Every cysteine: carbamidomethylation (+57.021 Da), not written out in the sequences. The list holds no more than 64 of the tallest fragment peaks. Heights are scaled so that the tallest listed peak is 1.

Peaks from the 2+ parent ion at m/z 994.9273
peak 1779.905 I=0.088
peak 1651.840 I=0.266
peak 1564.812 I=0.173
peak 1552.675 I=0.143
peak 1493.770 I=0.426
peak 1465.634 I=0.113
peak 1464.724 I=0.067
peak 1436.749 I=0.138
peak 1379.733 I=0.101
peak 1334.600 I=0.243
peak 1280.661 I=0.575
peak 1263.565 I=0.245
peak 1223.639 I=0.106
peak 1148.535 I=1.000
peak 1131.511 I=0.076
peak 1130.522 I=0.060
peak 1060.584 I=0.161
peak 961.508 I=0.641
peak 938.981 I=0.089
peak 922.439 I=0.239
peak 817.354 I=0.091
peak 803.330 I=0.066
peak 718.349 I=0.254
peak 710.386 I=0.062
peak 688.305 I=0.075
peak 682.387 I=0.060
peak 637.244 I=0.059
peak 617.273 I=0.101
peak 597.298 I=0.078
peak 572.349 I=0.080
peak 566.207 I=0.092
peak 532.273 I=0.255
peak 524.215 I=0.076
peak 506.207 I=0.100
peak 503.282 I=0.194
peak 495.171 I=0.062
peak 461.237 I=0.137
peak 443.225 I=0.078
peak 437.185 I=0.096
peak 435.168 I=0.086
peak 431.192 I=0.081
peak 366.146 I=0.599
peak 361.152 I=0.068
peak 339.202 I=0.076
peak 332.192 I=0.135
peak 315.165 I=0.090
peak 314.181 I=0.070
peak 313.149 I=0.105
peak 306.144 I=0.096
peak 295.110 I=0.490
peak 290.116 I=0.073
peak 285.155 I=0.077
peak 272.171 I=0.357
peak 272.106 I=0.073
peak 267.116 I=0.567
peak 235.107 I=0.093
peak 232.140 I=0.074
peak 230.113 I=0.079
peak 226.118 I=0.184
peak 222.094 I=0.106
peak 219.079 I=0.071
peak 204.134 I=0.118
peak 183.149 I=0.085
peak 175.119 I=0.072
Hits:
1. MYAASMADPEGFWAEQGK [confident]
Modified residues: none; Monoisotopic mass: 1987.8444 Da; Mass error: -2.2 ppm; Backbone bonds with an ion: 13 of 17; Observed mass: 1987.840 Da
Labelled peaks: 204.134 y2; 219.079 SM internal; 230.113 AAS internal; 235.107 YA internal; 267.116 a2; 272.106 ASM-H2O internal; 290.116 ASM internal; 295.110 b2; 306.144 YAA internal; 314.181 y3-H2O; 315.165 y3-NH3; 332.192 y3; 361.152 AASM internal; 366.146 b3; 431.192 PEGF internal; 437.185 b4; 443.225 y4-H2O; 461.237 y4; 506.207 b5-H2O; 524.215 b5; 532.273 y5; 617.273 PEGFW internal; 637.244 b6-H2O; 688.305 PEGFWA internal; 718.349 y6; 922.439 y8; 1130.522 y10-H2O; 1131.511 y10-NH3; 1148.535 y10; 1263.565 y11; 1334.600 y12; 1465.634 y13; 1552.675 y14
Likely interfering peptide: LPQSAGGVGYVPYENLIGR [z=2] - 175.119 y1; 232.140 y2; 339.202 b3; 572.349 y5; 710.386 b8; 961.508 y8; 1223.639 y10; 1280.661 y11; 1379.733 y12; 1436.749 y13; 1493.770 y14; 1564.812 y15; 1651.840 y16; 1779.905 y17

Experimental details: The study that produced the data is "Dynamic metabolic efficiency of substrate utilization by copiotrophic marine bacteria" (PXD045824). The study covers Alteromonas macleodii and Ruegeria pomeroyi DSS-3. The sample: strain: DSS-3; material: cells; medium: acetate. Proteins were cut into peptides with trypsin. Instrument | Orbitrap Fusion.